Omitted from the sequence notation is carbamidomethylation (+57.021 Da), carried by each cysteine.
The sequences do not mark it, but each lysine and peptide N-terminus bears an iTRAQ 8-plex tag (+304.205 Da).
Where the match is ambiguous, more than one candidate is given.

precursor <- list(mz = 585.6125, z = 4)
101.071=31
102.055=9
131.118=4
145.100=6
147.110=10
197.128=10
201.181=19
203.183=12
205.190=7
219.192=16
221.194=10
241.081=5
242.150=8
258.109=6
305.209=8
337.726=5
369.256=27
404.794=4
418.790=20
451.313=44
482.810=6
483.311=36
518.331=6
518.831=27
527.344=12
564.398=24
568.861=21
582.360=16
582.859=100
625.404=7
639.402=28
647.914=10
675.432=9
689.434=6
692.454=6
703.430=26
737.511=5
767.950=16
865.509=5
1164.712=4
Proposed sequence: KVEAQLQELQLK
Confidence in the match: high, 99%
Elemental formula: C84[13C]21H183N26[15N]3O29; Error: -6.1 ppm; Backbone bonds with an ion: 11 of 11; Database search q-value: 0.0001; Measured neutral mass: 2338.421 Da; Residues whose order the peaks leave open: none
Identified fragments:
101.071=31 = Q immonium
102.055=9 = E immonium
131.118=4 = n/a
145.100=6 = n/a
147.110=10 = n/a
197.128=10 = n/a
201.181=19 = n/a
203.183=12 = n/a
205.190=7 = n/a
219.192=16 = n/a
221.194=10 = n/a
241.081=5 = n/a
242.150=8 = int QL
258.109=6 = int QE
305.209=8 = intact tag
337.726=5 = n/a
369.256=27 = b1^2
404.794=4 = n/a
418.790=20 = b2^2
451.313=44 = y1
482.810=6 = n/a
483.311=36 = b3^2
518.331=6 = n/a
518.831=27 = b4^2
527.344=12 = n/a
564.398=24 = y2
568.861=21 = n/a
582.360=16 = n/a
582.859=100 = b5^2
625.404=7 = n/a
639.402=28 = b6^2
647.914=10 = n/a
675.432=9 = y3-NH3
689.434=6 = n/a
692.454=6 = y3
703.430=26 = b7^2
737.511=5 = b1
767.950=16 = b8^2
865.509=5 = n/a
1164.712=4 = b5

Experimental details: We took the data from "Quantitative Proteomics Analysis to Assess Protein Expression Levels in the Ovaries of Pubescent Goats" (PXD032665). In terms of species, the sample is from Capra hircus. Sample details: strain: Anhui white goat; material: ovary; itraq mix: prepubertal and pubertal ovaries. Digest: trypsin. The mass spectrometer used for acquisition was Q Exactive HF.